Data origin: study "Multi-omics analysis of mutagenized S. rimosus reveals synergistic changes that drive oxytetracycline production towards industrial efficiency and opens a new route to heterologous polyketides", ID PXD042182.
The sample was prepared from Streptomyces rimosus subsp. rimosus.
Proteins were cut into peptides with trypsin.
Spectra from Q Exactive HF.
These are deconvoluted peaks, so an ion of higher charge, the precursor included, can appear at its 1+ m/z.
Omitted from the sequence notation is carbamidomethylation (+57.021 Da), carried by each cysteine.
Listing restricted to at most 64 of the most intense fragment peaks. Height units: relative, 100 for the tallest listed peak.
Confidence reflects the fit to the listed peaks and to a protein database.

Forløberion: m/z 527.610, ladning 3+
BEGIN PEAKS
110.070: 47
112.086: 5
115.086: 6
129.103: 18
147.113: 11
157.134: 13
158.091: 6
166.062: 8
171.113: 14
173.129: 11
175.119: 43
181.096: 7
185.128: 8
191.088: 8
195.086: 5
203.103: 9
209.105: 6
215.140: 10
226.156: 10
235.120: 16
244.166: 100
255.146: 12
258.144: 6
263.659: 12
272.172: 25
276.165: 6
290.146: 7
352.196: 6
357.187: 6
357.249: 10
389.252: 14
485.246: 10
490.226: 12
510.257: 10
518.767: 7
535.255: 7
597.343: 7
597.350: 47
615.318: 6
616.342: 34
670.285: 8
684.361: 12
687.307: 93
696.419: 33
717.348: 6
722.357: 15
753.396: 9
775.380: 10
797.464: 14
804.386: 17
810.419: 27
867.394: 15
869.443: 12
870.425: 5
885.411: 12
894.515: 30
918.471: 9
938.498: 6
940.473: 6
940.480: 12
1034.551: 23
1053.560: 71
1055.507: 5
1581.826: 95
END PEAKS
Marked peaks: y1 +R 175.119, y2 +T 276.165, y3 +L 389.252, y4^2+ +H 263.659, y5 +A 597.350, y6 +V 696.419, y7 +T 797.464, y8 +P 894.515, b3 +RAE 357.187, b4 +Q 485.246, b6 +SD 687.307, b8 +PT 885.411, b10 +VA 1055.507, y1-NH3 158.091, y4-NH3^2+ 255.146, b6-NH3 670.285, b8-H2O 867.394, HLT internal 352.196, H immonium 110.070, R-NH3 immonium 112.086
Suggested sequence: RAEQSDPTVAHLTR
Certainty: 99%
Competing matches: nothing close
Modifications: none; Molecular formula: C65H109N23O23; Calculated monoisotopic mass: 1579.8067 Da; Explained intensity: 37%; Taxon: Streptomyces rimosus; Precursor neutral mass: 1579.808 Da; Order not shown by the fragments: R1-E3, S5-D6